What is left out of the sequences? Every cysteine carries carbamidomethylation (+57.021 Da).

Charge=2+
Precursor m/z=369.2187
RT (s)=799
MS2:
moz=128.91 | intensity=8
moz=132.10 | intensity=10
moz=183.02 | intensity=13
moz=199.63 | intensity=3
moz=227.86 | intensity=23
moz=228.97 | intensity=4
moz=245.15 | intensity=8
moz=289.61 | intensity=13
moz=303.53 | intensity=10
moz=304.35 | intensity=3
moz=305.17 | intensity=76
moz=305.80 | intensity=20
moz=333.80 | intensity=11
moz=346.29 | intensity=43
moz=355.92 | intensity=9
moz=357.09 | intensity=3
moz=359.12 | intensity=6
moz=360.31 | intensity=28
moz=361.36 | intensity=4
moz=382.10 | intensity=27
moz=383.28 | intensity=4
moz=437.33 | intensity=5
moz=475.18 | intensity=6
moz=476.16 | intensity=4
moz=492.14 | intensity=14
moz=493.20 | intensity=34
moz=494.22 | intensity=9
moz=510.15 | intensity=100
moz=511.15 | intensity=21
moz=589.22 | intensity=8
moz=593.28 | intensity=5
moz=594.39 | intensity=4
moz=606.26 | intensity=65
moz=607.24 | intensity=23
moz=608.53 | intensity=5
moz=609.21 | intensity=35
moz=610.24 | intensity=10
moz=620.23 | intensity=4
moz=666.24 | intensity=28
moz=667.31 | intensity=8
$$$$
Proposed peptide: AGVQHLL
ID confidence: 99%
Formula: C33H56N10O9
Calculated mass: 736.4232 Da
Error: -0.4 ppm
Explained intensity: 81%
Bond coverage: 6 of 6
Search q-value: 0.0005
Order not shown by the fragments: none
Ions assigned:
| m/z | ion |
|---|---|
| 128.91 | b2 |
| 132.10 | y1 |
| 227.86 | b3 |
| 245.15 | y2 |
| 303.53 | b6++ |
| 305.17 | y5++ |
| 333.80 | y6++ |
| 355.92 | b4 |
| 360.31 | p-H2O++ |
| 382.10 | y3 |
| 383.28 | y3 M+1 |
| 475.18 | b5-H2O |
| 492.14 | y4-H2O |
| 493.20 | b5 |
| 494.22 | b5 M+1 |
| 510.15 | y4 |
| 511.15 | y4 M+1 |
| 589.22 | b6-NH3 |
| 606.26 | b6 |
| 607.24 | b6 M+1 |
| 609.21 | y5 |
| 610.24 | y5 M+1 |
| 666.24 | y6 |
| 667.31 | y6 M+1 |

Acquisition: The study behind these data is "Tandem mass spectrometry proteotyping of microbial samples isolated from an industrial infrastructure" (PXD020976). Proteolysis: trypsin. Run on LTQ Orbitrap. MS2 resolution: low (0.5 m/z tolerance).